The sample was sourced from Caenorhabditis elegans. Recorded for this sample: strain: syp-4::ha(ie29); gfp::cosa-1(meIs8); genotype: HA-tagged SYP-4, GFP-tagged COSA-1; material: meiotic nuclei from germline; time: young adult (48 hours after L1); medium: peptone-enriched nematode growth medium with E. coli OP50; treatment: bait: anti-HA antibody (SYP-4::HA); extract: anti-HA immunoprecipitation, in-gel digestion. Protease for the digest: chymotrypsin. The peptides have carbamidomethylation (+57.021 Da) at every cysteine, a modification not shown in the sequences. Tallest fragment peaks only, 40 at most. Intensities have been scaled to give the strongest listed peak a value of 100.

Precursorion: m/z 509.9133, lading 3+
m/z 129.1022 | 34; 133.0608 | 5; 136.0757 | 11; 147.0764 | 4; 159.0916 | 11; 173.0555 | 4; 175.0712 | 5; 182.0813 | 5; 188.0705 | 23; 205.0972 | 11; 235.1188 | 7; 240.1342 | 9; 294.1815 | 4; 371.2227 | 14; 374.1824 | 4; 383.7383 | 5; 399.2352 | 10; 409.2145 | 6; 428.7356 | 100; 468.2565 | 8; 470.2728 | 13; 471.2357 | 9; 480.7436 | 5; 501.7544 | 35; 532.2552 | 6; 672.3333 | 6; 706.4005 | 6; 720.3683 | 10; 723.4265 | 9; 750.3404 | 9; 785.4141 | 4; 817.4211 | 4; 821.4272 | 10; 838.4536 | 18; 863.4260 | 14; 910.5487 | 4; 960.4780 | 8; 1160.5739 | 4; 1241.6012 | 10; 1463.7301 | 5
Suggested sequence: RM[+15.9949]VEKENEKYW [high]
PTMs: oxidation on M2
Calculated monoisotopic mass: 1526.7188 Da
Mass error: -0.5 ppm
Bonds covered: 3 of 10
Protein match: tRNA (cytosine(34)-C(5))-methyltransferase (nsun-2, Q9BL15)
Taxon: Caenorhabditis elegans
Precursor neutral mass: 1526.718 Da
Fragment annotation:
m/z 129.1022 | 34 <?>; 133.0608 | 5 <?>; 136.0757 | 11 <immonium Y>; 147.0764 | 4 <?>; 159.0916 | 11 <immonium W>; 173.0555 | 4 <?>; 175.0712 | 5 <?>; 182.0813 | 5 <?>; 188.0705 | 23 <?>; 205.0972 | 11 <y1>; 235.1188 | 7 <?>; 240.1342 | 9 <?>; 294.1815 | 4 <?>; 371.2227 | 14 <?>; 374.1824 | 4 <?>; 383.7383 | 5 <?>; 399.2352 | 10 <?>; 409.2145 | 6 <?>; 428.7356 | 100 <?>; 468.2565 | 8 <b4-CH4SO>; 470.2728 | 13 <?>; 471.2357 | 9 <?>; 480.7436 | 5 <?>; 501.7544 | 35 <?>; 532.2552 | 6 <b4>; 672.3333 | 6 <?>; 706.4005 | 6 <?>; 720.3683 | 10 <?>; 723.4265 | 9 <?>; 750.3404 | 9 <?>; 785.4141 | 4 <?>; 817.4211 | 4 <?>; 821.4272 | 10 <?>; 838.4536 | 18 <?>; 863.4260 | 14 <?>; 910.5487 | 4 <?>; 960.4780 | 8 <?>; 1160.5739 | 4 <b9>; 1241.6012 | 10 <?>; 1463.7301 | 5 <?>